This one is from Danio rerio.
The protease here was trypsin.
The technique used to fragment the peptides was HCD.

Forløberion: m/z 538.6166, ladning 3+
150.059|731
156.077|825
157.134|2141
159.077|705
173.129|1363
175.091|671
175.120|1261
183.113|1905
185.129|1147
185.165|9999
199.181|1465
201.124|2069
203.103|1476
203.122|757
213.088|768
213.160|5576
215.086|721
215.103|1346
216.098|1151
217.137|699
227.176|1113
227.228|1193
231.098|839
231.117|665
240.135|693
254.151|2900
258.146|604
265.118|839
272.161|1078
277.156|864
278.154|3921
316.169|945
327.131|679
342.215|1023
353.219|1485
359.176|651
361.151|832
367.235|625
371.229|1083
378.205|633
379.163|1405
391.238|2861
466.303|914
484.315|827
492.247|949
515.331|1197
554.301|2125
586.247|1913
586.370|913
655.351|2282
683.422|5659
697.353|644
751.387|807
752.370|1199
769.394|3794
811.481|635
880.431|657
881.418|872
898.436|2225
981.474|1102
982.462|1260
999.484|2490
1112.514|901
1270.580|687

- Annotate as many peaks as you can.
  y2 +MK	278.154
y3 +L	391.238
y4 +Y	554.301
y5 +T	655.351
y6 +N	769.394
y7 +E	898.436
y8 +T	999.484
b2 +VL	213.160
b5 +LSA	484.315
y6-H2O	751.387
y6-NH3	752.370
y7-H2O	880.431
y7-NH3	881.418
y8-H2O	981.474
y8-NH3	982.462
y9-H2O	1112.514
y11-H2O	1270.580
b5-H2O	466.303
a2	185.165
internal SA	159.077
internal LS-CO	173.129
internal LS-H2O	183.113
internal LL-CO	199.181
internal LS	201.124
internal TE-CO	203.103
internal TE-H2O	213.088
internal NT	216.098
internal LL	227.176
internal TE	231.098
internal LSA-H2O	254.151
internal TY	265.118
internal LSA	272.161
internal YL	277.156
internal NTY-H2O	361.151
internal TYL	378.205
internal NTY	379.163
internal NTYL	492.247

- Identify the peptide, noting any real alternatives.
  VLLSAMTENTYLMK
Confidence: firm, 99%

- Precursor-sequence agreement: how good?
  Error in ppm: +4.7 (calculated m/z 538.6141).